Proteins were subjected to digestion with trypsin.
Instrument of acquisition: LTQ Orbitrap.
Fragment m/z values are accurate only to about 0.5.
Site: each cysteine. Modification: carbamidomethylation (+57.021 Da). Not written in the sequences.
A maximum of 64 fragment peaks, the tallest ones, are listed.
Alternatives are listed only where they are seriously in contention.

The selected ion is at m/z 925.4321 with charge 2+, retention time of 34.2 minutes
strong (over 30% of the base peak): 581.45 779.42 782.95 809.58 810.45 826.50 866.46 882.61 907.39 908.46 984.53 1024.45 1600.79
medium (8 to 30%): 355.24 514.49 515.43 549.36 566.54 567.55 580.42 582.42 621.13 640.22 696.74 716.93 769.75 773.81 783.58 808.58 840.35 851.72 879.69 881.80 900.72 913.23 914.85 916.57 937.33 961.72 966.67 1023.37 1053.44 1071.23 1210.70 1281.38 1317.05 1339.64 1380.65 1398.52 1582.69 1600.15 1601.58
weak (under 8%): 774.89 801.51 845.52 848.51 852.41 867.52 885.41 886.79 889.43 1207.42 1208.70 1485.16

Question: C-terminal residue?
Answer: K, lysine.

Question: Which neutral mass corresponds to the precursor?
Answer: Taking the proton mass 1.00728 off the m/z and then multiplying by 2 gives 1848.850 Da.

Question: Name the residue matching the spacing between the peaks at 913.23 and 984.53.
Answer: The gap amounts to 71.30; the matching residue is alanine (A) at residue mass 71.04.

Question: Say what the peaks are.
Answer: 779.42 [y(7)]; 866.46 [y(8)]; 937.33 [y(9)]; 1024.45 [y(10)]; 1210.70 [y(12)]; 1339.64 [y(13)]; 782.95 [y(15)++]; 840.35 [y(16)++]; 640.22 [b(6)]; 826.50 [b(8)]; 913.23 [b(9)]; 984.53 [b(10)]; 1071.23 [b(11)]; 1398.52 [b(14)]; 1600.79 [b(16)]; 848.51 [y(8)-H2O]; 1053.44 [b(11)-H2O]; 1380.65 [b(14)-H2O]; 1582.69 [b(16)-H2O]; 355.24 [a(4)]; 885.41 [a(9)]; 916.57 [parent-H2O++]; 867.52 [y(8) M+1]

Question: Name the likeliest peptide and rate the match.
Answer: {"VADPQEGESASPMVSDPK(+6.02)": "very high"}

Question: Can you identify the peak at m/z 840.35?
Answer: At m/z 840.35: y(16)++, corresponding to the last 16 residues (DPQEGESASPMVSDPK), charge 2+.

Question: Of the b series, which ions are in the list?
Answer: b6, b8, b9, b10, b11, b14 and b16.